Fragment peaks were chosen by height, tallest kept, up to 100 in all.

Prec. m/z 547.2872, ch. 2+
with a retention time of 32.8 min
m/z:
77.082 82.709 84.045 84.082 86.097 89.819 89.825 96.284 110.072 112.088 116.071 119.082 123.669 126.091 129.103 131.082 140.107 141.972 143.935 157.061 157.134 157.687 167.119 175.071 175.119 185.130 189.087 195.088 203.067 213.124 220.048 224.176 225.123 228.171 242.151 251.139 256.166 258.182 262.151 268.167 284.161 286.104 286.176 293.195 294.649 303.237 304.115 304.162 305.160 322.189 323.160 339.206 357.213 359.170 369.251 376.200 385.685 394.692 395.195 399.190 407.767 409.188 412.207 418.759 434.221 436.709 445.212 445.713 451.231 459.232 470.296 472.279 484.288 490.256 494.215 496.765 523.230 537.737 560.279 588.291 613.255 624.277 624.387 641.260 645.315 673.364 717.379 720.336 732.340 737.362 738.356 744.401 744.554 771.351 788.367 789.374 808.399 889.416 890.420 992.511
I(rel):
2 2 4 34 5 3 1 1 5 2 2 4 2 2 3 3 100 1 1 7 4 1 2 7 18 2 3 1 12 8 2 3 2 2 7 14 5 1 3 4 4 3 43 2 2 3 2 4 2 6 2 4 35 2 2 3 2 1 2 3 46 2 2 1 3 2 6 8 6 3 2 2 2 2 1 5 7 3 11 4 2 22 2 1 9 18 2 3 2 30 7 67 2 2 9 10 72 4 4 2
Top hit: TK(prop)ALTNM(ox)SR (0.90)
Chemical formula: C44H80N14O16S | Precursor mass error: +0.1 ppm | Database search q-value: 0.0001 | Protein: Polymerase delta-interacting protein 3 (POLDIP3, Q9BY77) | Residues: 247-255 | Species: Homo sapiens | Observed mass: 1092.560 Da | Stretches of unproven order: none
Interpreted peaks:
86.097	Imm-L/I
112.088	Imm-R-NH3
175.119	y1
258.182	a2
262.151	y2
268.167	b2-H2O
286.176	b2
339.206	b3-H2O
357.213	b3
369.251	internal-K(prop)AL
409.188	y3
451.231	b8-H2O++
459.232	y4-CH4SO
470.296	b4
496.765	y8++
523.230	y4
560.279	y5-CH4SO
624.277	y5
673.364	y6-CH4SO
720.336	y6-NH3
737.362	y6
744.401	y7-CH4SO
808.399	y7

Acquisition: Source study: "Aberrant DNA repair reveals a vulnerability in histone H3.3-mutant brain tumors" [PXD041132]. The origin of the sample is Homo sapiens. Conditions of this sample: strain: U2OS; material: cells (histone gel bands from total extract). Proteins were digested with trypsin. Fragment spectra were generated by HCD and measured on Q Exactive HF.